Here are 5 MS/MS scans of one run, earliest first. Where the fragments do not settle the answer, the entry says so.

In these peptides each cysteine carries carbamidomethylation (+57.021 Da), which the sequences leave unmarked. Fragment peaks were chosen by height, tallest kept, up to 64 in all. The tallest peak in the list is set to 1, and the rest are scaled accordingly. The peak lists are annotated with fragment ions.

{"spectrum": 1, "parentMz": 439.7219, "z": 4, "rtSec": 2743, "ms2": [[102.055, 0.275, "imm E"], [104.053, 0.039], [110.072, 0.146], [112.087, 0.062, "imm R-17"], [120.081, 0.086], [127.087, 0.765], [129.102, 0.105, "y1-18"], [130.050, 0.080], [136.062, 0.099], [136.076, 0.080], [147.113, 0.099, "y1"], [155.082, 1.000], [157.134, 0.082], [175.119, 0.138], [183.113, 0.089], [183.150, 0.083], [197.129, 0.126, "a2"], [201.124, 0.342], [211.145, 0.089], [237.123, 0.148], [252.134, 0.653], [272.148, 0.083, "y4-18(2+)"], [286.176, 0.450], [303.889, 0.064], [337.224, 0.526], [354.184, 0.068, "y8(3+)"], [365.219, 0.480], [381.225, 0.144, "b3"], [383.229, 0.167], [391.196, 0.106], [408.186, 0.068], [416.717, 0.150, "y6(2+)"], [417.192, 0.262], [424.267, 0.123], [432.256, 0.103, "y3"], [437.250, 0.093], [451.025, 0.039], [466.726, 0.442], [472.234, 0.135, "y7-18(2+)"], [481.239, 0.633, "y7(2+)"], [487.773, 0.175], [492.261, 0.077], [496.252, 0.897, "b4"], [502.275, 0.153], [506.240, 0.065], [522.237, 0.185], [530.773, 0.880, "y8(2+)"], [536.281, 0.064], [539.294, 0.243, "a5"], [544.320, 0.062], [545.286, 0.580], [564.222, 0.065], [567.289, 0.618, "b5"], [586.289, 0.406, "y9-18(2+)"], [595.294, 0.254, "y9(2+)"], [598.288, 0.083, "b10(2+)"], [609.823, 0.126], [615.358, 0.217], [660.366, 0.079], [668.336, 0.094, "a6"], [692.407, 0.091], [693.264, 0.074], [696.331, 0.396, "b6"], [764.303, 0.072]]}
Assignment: (-17.03)-QLRDAEVERDEERK
Probability: 99%
Precursor error: +2.1 ppm
Matched intensity: 40%
Backbone bonds with an ion: 9 of 13

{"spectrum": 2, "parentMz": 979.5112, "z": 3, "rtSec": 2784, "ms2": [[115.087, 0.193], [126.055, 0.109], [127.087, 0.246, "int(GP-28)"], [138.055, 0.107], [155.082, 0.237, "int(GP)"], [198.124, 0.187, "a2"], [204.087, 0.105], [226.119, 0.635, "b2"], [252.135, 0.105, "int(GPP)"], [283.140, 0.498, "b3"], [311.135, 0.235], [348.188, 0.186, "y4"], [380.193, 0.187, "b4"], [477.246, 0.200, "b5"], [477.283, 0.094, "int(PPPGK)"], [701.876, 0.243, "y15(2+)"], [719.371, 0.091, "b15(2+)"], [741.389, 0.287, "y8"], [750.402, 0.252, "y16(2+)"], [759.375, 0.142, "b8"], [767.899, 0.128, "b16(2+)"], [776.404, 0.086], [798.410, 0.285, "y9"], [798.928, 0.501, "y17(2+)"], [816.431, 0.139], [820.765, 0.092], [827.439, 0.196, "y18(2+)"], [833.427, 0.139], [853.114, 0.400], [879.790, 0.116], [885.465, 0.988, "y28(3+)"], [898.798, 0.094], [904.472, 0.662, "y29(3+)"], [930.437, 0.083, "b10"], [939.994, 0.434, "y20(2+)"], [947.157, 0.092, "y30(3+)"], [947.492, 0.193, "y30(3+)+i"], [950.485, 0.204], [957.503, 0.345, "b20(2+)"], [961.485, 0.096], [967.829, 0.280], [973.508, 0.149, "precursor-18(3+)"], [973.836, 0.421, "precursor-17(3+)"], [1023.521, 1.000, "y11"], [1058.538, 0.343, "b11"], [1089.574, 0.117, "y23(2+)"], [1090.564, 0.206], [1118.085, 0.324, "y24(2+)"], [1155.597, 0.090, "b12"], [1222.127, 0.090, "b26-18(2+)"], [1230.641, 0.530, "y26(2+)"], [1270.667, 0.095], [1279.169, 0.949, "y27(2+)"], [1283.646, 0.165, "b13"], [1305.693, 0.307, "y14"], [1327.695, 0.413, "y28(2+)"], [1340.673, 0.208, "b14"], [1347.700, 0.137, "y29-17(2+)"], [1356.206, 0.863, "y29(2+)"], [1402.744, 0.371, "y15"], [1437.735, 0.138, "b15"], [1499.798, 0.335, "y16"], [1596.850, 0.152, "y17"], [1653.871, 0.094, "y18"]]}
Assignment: PQGPPPQGGNKPQGPPPPGKPQGPPAQGGSK
Probability: 99%
Precursor error: +2.2 ppm
Matched intensity: 85%
Backbone bonds with an ion: 19 of 30

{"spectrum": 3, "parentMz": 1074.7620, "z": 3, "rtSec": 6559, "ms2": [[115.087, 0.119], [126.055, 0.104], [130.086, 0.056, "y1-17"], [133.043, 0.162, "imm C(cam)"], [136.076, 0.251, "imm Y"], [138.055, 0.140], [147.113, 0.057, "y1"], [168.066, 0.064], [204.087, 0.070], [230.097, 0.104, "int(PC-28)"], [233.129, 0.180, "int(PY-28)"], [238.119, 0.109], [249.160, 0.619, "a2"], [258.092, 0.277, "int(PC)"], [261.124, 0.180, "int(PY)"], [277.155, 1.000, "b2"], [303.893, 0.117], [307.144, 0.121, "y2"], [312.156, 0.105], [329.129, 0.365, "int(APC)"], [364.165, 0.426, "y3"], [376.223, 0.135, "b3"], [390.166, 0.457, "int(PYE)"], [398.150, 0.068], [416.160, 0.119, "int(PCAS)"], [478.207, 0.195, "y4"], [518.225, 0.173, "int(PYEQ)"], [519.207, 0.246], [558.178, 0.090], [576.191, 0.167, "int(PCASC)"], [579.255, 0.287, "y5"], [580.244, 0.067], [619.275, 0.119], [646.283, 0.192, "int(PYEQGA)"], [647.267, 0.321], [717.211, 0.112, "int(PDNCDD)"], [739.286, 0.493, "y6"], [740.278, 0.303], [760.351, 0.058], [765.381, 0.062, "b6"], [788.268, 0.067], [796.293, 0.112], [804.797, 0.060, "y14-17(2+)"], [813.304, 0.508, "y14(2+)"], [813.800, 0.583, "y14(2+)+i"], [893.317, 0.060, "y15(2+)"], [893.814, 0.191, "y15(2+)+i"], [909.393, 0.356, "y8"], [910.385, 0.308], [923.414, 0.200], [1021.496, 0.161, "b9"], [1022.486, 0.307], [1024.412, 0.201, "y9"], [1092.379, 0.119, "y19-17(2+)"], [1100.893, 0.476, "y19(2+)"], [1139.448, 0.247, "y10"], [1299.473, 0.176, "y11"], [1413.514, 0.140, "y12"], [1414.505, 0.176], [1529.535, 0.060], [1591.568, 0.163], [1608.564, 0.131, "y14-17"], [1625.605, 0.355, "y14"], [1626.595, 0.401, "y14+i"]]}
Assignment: LYVPYEQGAPCASCPDNCDDGLCTNGCK via the M+1 peak
Probability: 55%
Other contenders: LYVPYEQ(+0.98)GAPCASCPDNCDDGLCTNGCK (confidence 30%); another sequence or form (confidence 15%)
The extra dalton could be deamidation or an isotope peak.

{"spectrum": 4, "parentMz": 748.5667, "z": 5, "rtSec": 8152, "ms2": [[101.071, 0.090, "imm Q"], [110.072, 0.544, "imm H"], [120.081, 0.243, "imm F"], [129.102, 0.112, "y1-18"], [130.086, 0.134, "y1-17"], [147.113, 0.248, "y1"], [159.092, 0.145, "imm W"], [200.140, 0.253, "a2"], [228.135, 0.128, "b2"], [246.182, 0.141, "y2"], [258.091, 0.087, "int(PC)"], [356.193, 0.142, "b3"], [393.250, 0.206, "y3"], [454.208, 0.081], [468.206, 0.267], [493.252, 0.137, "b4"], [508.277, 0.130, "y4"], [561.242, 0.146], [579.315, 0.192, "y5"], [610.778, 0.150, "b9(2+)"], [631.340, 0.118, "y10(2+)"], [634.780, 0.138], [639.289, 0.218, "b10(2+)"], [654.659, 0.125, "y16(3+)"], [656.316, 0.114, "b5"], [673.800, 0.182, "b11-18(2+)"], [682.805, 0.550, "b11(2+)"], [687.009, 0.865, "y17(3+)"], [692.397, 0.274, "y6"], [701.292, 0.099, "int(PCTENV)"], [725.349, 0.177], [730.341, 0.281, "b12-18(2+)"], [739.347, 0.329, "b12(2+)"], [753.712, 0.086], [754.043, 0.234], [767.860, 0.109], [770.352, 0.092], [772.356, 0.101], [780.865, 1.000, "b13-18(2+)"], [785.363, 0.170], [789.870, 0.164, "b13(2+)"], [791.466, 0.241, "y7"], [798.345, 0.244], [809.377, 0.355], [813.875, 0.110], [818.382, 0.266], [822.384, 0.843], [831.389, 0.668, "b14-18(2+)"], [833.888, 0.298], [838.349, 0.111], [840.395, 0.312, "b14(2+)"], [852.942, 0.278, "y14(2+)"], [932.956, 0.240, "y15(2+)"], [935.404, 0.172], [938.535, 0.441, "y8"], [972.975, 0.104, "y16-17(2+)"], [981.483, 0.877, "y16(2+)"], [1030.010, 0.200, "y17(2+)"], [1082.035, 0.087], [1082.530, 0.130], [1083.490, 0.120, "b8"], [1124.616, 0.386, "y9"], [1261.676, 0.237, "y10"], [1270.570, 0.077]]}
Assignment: NLQHYYTYHGSLTTPPCTENVHWFVLADFVK via the M+1 peak
Probability: 90%
Matched intensity: 73%
Backbone bonds with an ion: 24 of 30

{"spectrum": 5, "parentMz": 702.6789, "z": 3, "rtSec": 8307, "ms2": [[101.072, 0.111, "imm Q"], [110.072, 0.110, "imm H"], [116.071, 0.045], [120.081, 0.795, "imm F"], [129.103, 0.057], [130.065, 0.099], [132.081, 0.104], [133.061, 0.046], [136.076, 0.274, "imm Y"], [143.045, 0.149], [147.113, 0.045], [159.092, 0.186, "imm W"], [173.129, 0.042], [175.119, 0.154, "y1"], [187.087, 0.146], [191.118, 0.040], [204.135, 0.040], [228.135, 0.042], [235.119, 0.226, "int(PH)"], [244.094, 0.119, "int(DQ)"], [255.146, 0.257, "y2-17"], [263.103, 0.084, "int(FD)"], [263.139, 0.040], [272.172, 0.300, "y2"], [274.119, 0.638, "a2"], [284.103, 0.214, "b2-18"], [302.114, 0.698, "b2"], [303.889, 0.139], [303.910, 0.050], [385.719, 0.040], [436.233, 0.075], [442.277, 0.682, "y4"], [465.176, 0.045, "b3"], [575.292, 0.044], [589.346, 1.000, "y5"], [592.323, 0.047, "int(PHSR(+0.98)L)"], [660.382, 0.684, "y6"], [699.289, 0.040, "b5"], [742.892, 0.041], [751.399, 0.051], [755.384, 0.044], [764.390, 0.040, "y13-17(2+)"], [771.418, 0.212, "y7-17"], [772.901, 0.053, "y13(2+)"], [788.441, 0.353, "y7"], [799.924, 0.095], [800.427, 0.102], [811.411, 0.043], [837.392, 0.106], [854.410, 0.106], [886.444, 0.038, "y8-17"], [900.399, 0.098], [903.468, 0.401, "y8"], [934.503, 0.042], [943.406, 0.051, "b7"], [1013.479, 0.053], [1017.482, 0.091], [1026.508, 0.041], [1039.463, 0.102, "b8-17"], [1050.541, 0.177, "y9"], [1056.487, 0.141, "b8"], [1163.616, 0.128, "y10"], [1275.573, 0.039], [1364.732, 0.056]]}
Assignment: DWYPHSR(+0.98)LFDQAFGLPR
Probability: 99%
Precursor error: +1.4 ppm
Matched intensity: 79%
Backbone bonds with an ion: 13 of 16

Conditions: Organism of origin: Homo sapiens. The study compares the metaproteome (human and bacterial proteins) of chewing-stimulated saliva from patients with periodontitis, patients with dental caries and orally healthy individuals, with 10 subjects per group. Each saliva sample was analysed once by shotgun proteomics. Conditions of this sample: material: stimulated saliva; extract: LysC and trypsin digest; method: nano-LC C18 reversed phase, Q Exactive HF, top12 DDA HCD. The peptides result from digestion with trypsin. Frag. method: HCD.